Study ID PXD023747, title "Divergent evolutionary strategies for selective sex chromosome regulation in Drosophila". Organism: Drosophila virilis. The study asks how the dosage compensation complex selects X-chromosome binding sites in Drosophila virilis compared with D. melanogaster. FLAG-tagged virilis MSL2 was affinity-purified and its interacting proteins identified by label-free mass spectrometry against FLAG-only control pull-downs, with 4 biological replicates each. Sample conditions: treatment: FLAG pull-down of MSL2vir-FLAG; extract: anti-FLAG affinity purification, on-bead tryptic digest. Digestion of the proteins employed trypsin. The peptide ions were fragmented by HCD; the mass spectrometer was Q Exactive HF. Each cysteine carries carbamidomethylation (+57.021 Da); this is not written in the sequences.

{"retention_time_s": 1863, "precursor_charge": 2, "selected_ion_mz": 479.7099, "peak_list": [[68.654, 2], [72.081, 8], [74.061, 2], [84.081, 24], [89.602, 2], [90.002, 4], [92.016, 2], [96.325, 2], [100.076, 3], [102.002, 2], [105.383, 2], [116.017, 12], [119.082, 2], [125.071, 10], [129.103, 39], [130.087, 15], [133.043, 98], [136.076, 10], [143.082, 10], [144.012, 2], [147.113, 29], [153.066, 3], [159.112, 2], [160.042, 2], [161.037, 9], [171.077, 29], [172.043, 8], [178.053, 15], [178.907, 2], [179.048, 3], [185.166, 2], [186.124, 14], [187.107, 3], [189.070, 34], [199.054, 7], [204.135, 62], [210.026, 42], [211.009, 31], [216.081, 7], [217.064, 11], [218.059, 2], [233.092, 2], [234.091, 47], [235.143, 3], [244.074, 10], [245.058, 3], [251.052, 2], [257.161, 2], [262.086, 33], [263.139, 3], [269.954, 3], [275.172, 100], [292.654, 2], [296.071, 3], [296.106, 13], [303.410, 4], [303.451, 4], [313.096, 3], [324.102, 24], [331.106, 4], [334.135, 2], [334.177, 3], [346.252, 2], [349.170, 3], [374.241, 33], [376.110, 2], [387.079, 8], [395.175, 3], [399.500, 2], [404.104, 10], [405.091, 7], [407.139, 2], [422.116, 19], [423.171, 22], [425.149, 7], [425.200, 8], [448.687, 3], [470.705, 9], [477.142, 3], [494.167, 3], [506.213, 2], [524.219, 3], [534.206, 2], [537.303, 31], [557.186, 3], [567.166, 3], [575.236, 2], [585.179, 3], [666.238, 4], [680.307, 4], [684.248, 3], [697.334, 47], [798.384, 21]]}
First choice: CTCYVAGK, 99%
Formula: C39H63N11O13S2; Theoretical neutral mass: 957.4048 Da; Error: +0.4 ppm; Explained intensity: 69%; Cleavages seen: 7 of 7; Observed mass: 957.405 Da; Stretches of unproven order: none
Interpreted peaks: {"y1": 147.113, "y2": 204.135, "y3": 275.172, "y4": 374.241, "y5": 537.303, "y6": 697.334, "y6++": 349.170, "y7": 798.384, "b2": 262.086, "b3": 422.116, "b4": 585.179, "b5": 684.248, "y1-H2O": 129.103, "y1-NH3": 130.087, "y2-H2O": 186.124, "y2-NH3": 187.107, "y3-H2O": 257.161, "y6-NH3": 680.307, "b2-H2O": 244.074, "b3-H2O": 404.104, "b4-H2O": 567.166, "b5-H2O": 666.238, "a1": 133.043, "a2": 234.091, "a4": 557.186, "precursor-H2O++": 470.705, "internal-YV-CO": 235.143, "internal-YV": 263.139, "internal-CY-CO": 296.106, "internal-CY": 324.102, "internal-YVA": 334.177, "internal-TCY-H2O": 407.139, "internal-CYV": 423.171, "internal-TCY": 425.149, "internal-TCYV": 524.219, "imm. V": 72.081, "imm. T": 74.061, "imm. K-NH3": 84.081, "imm. Y": 136.076}